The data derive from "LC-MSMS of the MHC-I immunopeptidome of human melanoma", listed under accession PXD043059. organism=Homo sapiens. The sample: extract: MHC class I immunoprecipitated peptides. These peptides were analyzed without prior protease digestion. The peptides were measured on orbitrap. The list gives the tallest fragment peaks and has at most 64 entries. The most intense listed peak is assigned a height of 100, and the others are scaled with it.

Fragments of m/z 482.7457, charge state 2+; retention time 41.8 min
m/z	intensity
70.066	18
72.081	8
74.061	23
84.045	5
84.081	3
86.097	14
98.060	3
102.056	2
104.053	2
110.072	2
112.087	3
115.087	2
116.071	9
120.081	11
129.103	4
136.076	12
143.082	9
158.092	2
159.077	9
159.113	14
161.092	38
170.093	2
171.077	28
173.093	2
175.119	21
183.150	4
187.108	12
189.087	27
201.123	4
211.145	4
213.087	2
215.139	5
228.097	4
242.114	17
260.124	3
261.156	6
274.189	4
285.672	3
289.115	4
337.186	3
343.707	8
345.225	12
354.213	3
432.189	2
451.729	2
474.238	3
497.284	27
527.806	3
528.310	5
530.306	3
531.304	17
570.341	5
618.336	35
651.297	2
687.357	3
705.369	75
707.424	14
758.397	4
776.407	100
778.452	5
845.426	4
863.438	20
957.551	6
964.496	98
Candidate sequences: {"TSASSWAVR": 0.99}
Mass error: -0.6 ppm
Share of listed intensity explained: 57%
Protein match: Protein SCAF11 (SCAF11, Q99590)
Location: 1143-1151
Protein's organism: Homo sapiens
Residues whose order the peaks leave open: none
Peak annotations: 175.119 y1, 274.189 y2, 345.225 y3, 531.304 y4, 618.336 y5, 705.369 y6, 776.407 y7, 863.438 y8, 189.087 b2, 260.124 b3, 158.092 y1-NH3, 687.357 y6-H2O, 758.397 y7-H2O, 845.426 y8-H2O, 171.077 b2-H2O, 242.114 b3-H2O, 74.061 a1, 161.092 a2, 474.238 precursor-NH3^2, 159.077 SA internal, 432.189 ASSW internal, 72.081 Imm-V, 112.087 Imm-R-NH3